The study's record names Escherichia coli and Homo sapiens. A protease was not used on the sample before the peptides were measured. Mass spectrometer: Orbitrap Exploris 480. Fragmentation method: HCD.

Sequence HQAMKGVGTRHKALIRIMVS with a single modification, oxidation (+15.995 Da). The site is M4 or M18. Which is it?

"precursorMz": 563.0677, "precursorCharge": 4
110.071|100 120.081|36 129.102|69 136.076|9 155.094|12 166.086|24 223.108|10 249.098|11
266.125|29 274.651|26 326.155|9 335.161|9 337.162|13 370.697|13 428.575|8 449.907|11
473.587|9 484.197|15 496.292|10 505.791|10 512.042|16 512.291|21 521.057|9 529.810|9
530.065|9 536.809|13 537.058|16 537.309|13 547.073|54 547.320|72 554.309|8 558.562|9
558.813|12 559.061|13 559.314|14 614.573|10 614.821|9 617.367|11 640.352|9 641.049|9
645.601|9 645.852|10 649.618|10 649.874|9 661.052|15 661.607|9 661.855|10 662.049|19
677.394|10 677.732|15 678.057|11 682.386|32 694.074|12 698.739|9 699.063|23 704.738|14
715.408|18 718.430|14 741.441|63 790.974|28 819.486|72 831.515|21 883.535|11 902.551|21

The observation of y13^2+ at 741.441, y14^2+ at 790.974 and y15^2+ at 819.486 is consistent with M4 and inconsistent with M18. The peptide is HQAM[Oxidation]KGVGTRHKALIRIMVS, with the modification on M4.

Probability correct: 99%
Annotated peaks:
y6: 718.43
y7: 831.52
y8: 902.55
y13^2+: 741.44
y14^2+: 790.97
y15^2+: 819.49
y16^2+: 883.54
y18^3+: 662.05
y19^3+: 704.74
b2: 266.13
b3: 337.16
b4: 484.20
b6^2+: 335.16
b12^3+: 449.91
b13^3+: 473.59
b18^3+: 682.39
b19^3+: 715.41
b2-17: 249.10
b6-18^2+: 326.16
p-64^4+: 547.07
p-18^4+: 558.56
p-17^4+: 558.81
imm H: 110.07
p-64^4+ M+1: 547.32
p-17^4+ M+1: 559.06
p-17^4+ M+2: 559.31